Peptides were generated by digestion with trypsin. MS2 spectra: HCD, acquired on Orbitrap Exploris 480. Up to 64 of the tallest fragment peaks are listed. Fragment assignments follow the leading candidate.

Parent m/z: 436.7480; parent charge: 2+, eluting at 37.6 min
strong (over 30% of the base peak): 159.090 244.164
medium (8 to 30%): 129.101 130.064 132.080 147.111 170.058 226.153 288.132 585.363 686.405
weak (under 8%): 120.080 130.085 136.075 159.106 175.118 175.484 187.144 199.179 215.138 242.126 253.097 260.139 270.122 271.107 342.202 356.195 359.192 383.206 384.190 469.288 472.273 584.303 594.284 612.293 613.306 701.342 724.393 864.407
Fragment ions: 244.164 = y2 | 159.090 = imm W | 129.101 = y1-H2O | 226.153 = y2-H2O | 686.405 = y6 | 147.111 = y1 | 585.363 = y5 | 288.132 = b2 | 270.122 = b2-H2O | 260.139 = a2 | 383.206 = b3-H2O | 359.192 = y3 | 130.085 = y1-NH3 | 215.138 = int. TL | 472.273 = y4 | 342.202 = int. LLD | 187.144 = int. TL-CO
Suggested sequence: WTLLDPK, probability 0.99
Elemental formula: C42H65N9O11
Theoretical neutral mass: 871.4804 Da
Mass error: +1.3 ppm
Intensity explained: 70%
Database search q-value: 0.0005
Neutral mass: 871.481 Da
Residues whose order the peaks leave open: none